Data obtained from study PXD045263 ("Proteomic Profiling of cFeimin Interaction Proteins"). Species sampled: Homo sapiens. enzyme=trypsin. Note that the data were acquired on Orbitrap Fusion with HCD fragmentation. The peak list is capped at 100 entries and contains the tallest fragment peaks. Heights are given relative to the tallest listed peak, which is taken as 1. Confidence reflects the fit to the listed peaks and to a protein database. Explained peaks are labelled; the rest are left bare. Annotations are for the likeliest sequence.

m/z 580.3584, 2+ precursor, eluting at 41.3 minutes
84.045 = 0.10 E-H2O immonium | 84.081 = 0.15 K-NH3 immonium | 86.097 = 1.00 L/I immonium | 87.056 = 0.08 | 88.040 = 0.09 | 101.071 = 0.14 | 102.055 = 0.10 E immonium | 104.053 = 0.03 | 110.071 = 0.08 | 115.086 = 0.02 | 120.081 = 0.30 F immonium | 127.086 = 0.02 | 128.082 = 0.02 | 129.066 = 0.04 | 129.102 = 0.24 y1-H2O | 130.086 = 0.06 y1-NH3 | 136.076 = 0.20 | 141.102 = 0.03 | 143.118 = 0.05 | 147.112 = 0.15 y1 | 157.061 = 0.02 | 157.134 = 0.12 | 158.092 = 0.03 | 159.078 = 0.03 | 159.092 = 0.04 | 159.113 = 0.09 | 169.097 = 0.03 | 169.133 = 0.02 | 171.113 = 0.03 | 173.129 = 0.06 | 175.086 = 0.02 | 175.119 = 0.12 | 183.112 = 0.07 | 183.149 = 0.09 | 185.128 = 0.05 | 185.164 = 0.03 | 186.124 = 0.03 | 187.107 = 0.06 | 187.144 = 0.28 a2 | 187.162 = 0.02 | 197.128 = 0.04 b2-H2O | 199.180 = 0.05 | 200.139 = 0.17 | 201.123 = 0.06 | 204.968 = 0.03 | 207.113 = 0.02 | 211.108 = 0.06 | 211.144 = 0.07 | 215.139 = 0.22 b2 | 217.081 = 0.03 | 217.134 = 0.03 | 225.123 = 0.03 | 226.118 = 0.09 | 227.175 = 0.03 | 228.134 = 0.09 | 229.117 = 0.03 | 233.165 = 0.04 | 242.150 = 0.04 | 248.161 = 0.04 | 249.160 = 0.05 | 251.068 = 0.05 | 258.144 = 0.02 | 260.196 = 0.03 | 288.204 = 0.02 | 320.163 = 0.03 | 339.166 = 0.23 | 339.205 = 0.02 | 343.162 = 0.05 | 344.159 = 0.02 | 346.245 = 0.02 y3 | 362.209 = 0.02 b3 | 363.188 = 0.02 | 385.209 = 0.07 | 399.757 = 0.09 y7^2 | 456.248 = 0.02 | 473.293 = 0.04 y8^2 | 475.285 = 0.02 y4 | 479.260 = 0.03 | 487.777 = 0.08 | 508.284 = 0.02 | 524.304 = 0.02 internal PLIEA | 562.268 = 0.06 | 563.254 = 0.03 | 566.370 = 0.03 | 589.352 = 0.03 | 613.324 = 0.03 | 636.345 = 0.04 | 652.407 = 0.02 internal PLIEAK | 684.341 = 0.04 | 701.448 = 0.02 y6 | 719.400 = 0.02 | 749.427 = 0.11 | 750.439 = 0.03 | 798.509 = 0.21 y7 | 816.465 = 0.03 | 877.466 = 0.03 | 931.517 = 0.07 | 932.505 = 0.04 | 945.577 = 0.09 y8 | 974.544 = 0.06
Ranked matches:
1) TLFPLIEAKK, 99%
Formula: C56H94N12O14
Bond coverage: 6 of 9
From protein: X-ray repair cross-complementing protein 5 (XRCC5, P13010)
Protein positions: 535-544
Protein's organism: Homo sapiens